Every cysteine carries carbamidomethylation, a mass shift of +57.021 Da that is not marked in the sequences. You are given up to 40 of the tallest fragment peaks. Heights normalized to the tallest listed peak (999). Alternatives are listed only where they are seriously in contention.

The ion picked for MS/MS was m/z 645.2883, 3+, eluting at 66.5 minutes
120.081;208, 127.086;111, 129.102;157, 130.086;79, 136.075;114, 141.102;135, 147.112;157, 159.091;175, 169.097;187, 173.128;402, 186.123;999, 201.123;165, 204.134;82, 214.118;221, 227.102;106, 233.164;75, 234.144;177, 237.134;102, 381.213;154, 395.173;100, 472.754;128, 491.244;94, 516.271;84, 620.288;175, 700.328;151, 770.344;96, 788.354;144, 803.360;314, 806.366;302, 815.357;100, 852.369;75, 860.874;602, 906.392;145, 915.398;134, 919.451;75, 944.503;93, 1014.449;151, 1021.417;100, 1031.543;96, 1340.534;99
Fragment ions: 186.12: a2 | 860.87: y15 2+ | 803.36: y14 2+ | 214.12: b2 | 120.08: immonium F | 234.14: y2 | 147.11: y1 | 129.10: y1-H2O | 381.21: y3 | 700.33: y6 | 136.08: immonium Y | 815.36: y7 | 130.09: y1-NH3
Rank 1: NVDGYRPTTDN[Deamidated]GFDFSK
Est. probability: 0.90
Formula: C84H120N22O31; Precursor mass error: -3.1 ppm; Matched intensity: 49%; Backbone bonds with an ion: 7 of 16; Species: Marchantia polymorpha; Observed mass: 1932.843 Da; Residues whose order the peaks leave open: N1-V2, G4-D10, G12-D14

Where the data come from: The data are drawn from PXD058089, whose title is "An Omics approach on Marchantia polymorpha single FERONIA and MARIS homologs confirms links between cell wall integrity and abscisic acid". Sample: Marchantia polymorpha. Sample details: run type: fraction series; material: thallus with rhizoids; pooled conditions: Tak-1, Tak-2, Mpfer-1, Mpmri-1; extract: strong cation exchange fractionation; fraction: SCX fraction 7. Protease used: trypsin. Mass spectrometer Q Exactive Plus, fragmentation HCD.